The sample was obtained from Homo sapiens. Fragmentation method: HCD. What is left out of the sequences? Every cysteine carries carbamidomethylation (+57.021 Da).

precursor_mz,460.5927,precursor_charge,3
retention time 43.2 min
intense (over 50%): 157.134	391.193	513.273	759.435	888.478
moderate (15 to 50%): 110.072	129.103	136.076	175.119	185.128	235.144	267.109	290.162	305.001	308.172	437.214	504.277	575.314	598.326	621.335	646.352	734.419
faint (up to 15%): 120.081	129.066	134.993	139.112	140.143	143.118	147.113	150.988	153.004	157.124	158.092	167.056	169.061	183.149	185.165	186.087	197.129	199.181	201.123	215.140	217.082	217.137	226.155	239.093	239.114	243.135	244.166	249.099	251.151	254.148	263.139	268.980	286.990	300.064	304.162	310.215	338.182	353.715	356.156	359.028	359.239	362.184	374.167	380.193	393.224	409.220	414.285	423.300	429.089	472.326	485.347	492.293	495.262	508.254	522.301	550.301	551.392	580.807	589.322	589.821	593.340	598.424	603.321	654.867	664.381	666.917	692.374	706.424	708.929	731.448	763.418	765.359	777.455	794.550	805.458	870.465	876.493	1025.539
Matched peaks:
175.119,y1 +R
304.162,y2 +E
391.193,y3 +S
504.277,y4 +I
575.314,y5 +A
646.352,y6 +A
759.435,y7 +L
888.478,y8 +E
1025.539,y9 +H
513.273,y9^2
598.326,y11^2 +GI
654.867,y12^2 +I
185.128,b2 +AI
492.293,b5 +GIH
621.335,b6 +E
734.419,b7 +L
805.458,b8 +A
876.493,b9 +A
158.092,y1-NH3
374.167,y3-NH3
870.465,y8-H2O
589.322,y11-H2O^2
157.134,a2
593.340,a6
706.424,a7
201.123,internal-IS
215.140,internal-EL-CO
217.082,internal-SE
239.114,internal-HE-CO
243.135,internal-EL
249.099,internal-HE-H2O
251.151,internal-IH
267.109,internal-HE
308.172,internal-GIH
362.184,internal-IHE-H2O
380.193,internal-IHE
437.214,internal-GIHE
110.072,H immonium
589.821,y11-H2O^2 isotope
Best match: AIGIHELAAISER
Confidence in the match: 99%
Other contenders: none found
Mods: none
Molecular formula: C60H102N18O19
Theoretical neutral mass: 1378.7569 Da
Observed mass: 1378.756 Da